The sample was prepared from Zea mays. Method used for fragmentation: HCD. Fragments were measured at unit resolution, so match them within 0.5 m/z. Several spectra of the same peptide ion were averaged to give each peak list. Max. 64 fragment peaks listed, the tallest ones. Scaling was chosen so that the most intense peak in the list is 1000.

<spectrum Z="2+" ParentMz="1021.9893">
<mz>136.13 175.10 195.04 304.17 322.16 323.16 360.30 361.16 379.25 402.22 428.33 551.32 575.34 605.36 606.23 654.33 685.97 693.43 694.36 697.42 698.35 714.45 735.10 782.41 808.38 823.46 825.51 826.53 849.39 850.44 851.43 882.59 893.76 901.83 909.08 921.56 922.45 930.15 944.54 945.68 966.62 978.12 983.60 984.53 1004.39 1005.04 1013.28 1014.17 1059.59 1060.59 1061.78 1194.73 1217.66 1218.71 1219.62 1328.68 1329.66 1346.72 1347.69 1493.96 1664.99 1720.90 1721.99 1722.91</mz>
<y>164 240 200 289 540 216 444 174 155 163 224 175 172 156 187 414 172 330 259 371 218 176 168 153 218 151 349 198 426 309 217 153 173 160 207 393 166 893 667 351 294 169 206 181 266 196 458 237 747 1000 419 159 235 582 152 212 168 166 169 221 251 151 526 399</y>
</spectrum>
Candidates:
- ALHGGNFQ[Deamidated]GTPIGVSMDNAR - tentative, 60%
- ALHGGN[Deamidated]FQGTPIGVSMDNAR - speculative, 35%
Protein's organism: Zea mays
Fragment matches (first sequence): {"y1": 175.10, "b3-H2O": 304.17, "b3": 322.16, "y3": 360.30, "b4": 379.25, "y5": 606.23, "y6": 693.43, "b7": 697.42, "b7 isotope": 698.35, "b8-H2O": 808.38, "y8": 849.39, "y18++": 930.15, "y9-H2O": 944.54, "y9-H2O isotope": 945.68, "b10-H2O": 966.62, "precursor-H2O++": 1013.28, "y10": 1059.59, "b12": 1194.73, "y12": 1217.66, "y13-H2O": 1328.68, "y13-H2O isotope": 1329.66, "y13": 1346.72, "y13 isotope": 1347.69, "y14": 1493.96, "y16": 1664.99, "y17": 1721.99, "y17 isotope": 1722.91}